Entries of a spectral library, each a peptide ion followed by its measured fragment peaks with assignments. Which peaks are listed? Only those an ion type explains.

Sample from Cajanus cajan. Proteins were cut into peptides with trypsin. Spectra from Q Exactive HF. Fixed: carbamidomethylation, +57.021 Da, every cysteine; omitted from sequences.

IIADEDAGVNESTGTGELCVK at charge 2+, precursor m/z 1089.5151
130.0863,"6" "y1-17"
147.1127,"11" "y1"
159.0761,"4" "TG internal"
187.0714,"26" "AD internal"
199.1805,"81" "a2"
227.1755,"60" "b2"
244.0930,"17" "NE internal"
245.0768,"18" "DE internal"
246.1812,"14" "y2"
298.1031,"5" "ADE-18 internal"
298.2127,"6" "b3"
300.1552,"24" "IAD internal"
316.1138,"23" "ADE internal"
343.1616,"6" "VNE internal"
360.1025,"15" "DED internal"
401.2029,"6" "TGEL internal"
406.2120,"48" "y3"
413.2378,"11" "b4"
429.1965,"16" "IADE internal"
431.1403,"32" "ADED internal"
519.2951,"43" "y4"
542.2812,"5" "b5"
639.2990,"6" "b6-18"
648.3395,"14" "y5"
657.3100,"13" "b6"
705.3603,"43" "y6"
785.3633,"6" "b8"
806.4075,"12" "y7"
863.4292,"57" "y8"
964.4762,"38" "y9"
1033.4937,"4" "y10-18"
1051.5088,"70" "y10"
1162.5398,"11" "y11-18"
1180.5474,"30" "y11"
1276.5796,"10" "y12-18"
1277.5636,"18" "y12-17"
1294.5933,"100" "y12"
1393.6692,"20" "y13"
1450.6814,"68" "y14"
1521.7227,"26" "y15"
1636.7520,"20" "y16"
1951.8428,"14" "y19"
Certainty: near certain, 99%

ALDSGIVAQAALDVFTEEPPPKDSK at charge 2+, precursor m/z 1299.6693
258.1440,"4" "SGI internal"
420.2593,"3" "PPPK internal"
426.1996,"4" "b5-18"
444.2067,"19" "b5"
529.2977,"5" "a6"
535.2876,"4" "PPPKD internal"
539.2814,"3" "b6-18"
557.2933,"16" "b6"
574.3193,"9" "y5"
656.3584,"4" "b7"
671.3705,"22" "y6"
727.4016,"5" "b8"
750.4142,"6" "y7-18"
768.4249,"100" "y7"
897.4664,"4" "y8"
1274.6052,"12" "y11"
1373.6853,"5" "y12"
1488.7177,"11" "y13"
1601.8090,"5" "y14"
1672.8358,"9" "y15"
1743.8843,"4" "y16"
1744.8771,"6" "y16 M+1"
1854.9066,"4" "y17-17"
1942.9587,"13" "y18"
Certainty: near certain, 99%

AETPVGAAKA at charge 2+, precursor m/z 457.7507
173.0921,"95" "a2"
200.1394,"25" "y2-18"
201.0869,"100" "b2"
201.1235,"5" "y2-17"
218.1500,"24" "y2"
228.1348,"6" "VGA internal"
254.1500,"25" "PVG internal"
271.1761,"8" "y3-18"
284.1238,"5" "b3-18"
289.1870,"16" "y3"
299.1711,"7" "VGAA internal"
302.1347,"10" "b3"
307.1870,"36" "y7^2"
325.1869,"29" "PVGA internal"
328.1974,"6" "GAAK internal"
348.7054,"12" "y8-18^2"
357.7103,"5" "y8^2"
360.2238,"9" "y4"
396.2241,"37" "PVGAA internal"
417.2455,"63" "y5"
516.3144,"31" "y6"
524.3186,"16" "PVGAAK internal"
608.3046,"5" "b7-18"
613.3668,"82" "y7"
714.4135,"26" "y8"
Certainty: near certain, 99%

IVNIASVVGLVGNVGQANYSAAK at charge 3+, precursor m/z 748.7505
136.0759,"10" "imm. Y"
147.1129,"7" "y1"
185.1651,"32" "a2"
200.1398,"20" "y2-18"
213.1598,"30" "b2"
289.1881,"6" "y3"
327.2027,"28" "b3"
376.2202,"10" "y4"
653.3276,"12" "y6"
679.4129,"7" "b7-18"
724.3616,"31" "y7"
892.4146,"7" "y9-17"
909.4433,"100" "y9"
1008.5118,"9" "y10"
1122.5559,"8" "y11"
Certainty: near certain, 99%

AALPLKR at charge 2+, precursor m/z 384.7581
143.0815,"8" "b2"
158.0925,"2" "y1-17"
175.1190,"24" "y1"
183.1494,"7" "LP-28 internal"
211.1441,"6" "LP internal"
242.1860,"1" "LK internal"
256.1654,"1" "b3"
257.1789,"26" "y4^2"
286.1870,"5" "y2-17"
303.2138,"6" "y2"
313.7207,"4" "y5^2"
339.2386,"1" "PLK internal"
399.2712,"2" "y3-17"
416.2982,"14" "y3"
495.3398,"1" "y4-18"
496.3233,"8" "y4-17"
513.3508,"100" "y4"
626.4348,"13" "y5"
697.4719,"5" "y6"
Certainty: near certain, 99%